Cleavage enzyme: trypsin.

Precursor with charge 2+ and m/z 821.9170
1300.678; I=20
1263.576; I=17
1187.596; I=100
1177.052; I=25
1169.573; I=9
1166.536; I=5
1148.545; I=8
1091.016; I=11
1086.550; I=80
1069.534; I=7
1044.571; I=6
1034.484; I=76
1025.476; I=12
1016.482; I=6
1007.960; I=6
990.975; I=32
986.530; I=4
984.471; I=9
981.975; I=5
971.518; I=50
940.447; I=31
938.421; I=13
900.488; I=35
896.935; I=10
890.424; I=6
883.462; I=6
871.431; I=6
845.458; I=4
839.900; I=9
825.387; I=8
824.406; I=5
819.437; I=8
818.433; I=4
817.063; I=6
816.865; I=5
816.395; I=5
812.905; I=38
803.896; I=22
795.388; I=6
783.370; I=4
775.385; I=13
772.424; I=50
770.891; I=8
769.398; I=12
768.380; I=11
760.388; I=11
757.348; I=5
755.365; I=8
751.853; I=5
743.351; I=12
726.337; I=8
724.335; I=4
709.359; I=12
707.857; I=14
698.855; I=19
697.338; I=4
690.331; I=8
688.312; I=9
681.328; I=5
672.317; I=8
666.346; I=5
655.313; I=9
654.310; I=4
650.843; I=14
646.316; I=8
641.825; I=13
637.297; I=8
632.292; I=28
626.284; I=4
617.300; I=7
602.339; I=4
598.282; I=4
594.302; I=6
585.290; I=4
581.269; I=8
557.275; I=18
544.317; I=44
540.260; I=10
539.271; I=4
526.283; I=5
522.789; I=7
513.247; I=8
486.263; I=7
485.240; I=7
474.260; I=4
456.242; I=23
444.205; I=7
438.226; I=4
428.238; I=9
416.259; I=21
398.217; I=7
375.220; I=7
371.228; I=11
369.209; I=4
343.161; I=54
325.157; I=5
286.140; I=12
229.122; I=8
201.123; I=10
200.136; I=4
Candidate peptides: {"DLNLTDAQK(+100.02)QQIR": 0.90}
Formula: C68H115N21O26; Backbone bonds with an ion: 9 of 12; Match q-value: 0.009
Fragment assignments:
  201.123 a_2
  343.161 b_3
  416.259 y_3
  438.226 b_4-H2O
  444.205 NLTD internal
  456.242 b_4
  486.263 y_7^2
  539.271 b_5-H2O
  540.260 b_5-NH3
  544.317 y_4
  585.290 y_9-H2O^2
  594.302 y_9^2
  650.843 y_10^2
  654.310 b_6-H2O
  672.317 b_6
  698.855 y_11-H2O^2
  707.857 y_11^2
  726.337 b_7-NH3
  743.351 b_7
  772.424 y_5
  812.905 prec-H2O^2
  883.462 y_6-NH3
  900.488 y_6
  971.518 y_7
  1069.534 y_8-NH3
  1086.550 y_8
  1169.573 y_9-H2O
  1187.596 y_9
  1300.678 y_10